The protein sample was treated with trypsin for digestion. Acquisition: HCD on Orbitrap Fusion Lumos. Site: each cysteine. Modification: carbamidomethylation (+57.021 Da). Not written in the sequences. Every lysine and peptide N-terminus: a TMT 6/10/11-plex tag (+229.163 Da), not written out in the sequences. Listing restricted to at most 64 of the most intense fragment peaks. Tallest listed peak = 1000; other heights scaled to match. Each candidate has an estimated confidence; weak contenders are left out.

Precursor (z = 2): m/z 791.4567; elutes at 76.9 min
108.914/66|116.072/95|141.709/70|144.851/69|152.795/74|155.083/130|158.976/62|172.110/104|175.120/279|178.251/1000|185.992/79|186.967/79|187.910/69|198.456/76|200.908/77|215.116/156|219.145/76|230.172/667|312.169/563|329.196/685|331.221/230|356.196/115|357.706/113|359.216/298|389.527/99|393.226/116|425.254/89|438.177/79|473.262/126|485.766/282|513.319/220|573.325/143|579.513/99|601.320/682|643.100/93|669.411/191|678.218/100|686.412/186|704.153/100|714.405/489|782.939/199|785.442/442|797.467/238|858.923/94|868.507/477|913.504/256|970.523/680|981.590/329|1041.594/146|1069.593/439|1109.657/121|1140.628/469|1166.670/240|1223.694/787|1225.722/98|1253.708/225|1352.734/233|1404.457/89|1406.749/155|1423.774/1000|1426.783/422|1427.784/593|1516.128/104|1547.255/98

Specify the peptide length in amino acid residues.
14 residues in total.

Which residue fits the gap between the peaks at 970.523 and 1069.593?
A difference of 99.070 is observed; it matches valine (V), residue mass 99.068.

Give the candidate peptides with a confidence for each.
EGGQLAQGVALPGR
Assignment confidence: 99%

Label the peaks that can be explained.
155.08: PG internal | 175.12: y1+ | 215.12: y2-NH3+ | 230.17: tag ion | 312.17: y3-NH3+ | 329.20: y3+ | 331.22: a1+ | 356.20: GGQL internal | 359.22: b1+ | 425.25: y4-NH3+ | 473.26: b3+ | 513.32: y5+ | 573.33: a4+ | 601.32: b4+ | 669.41: y7+ | 686.41: a5+ | 714.41: b5+ | 782.94: prec-NH3++ | 785.44: b6+ | 797.47: y8+ | 868.51: y9+ | 913.50: b7+ | 970.52: b8+ | 981.59: y10+ | 1041.59: a9+ | 1069.59: b9+ | 1109.66: y11+ | 1140.63: b10+ | 1166.67: y12+ | 1223.69: y13+ | 1225.72: a11+ | 1253.71: b11+

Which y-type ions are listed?
y1, y3, y5, y7, y8, y9, y10, y11, y12 and y13.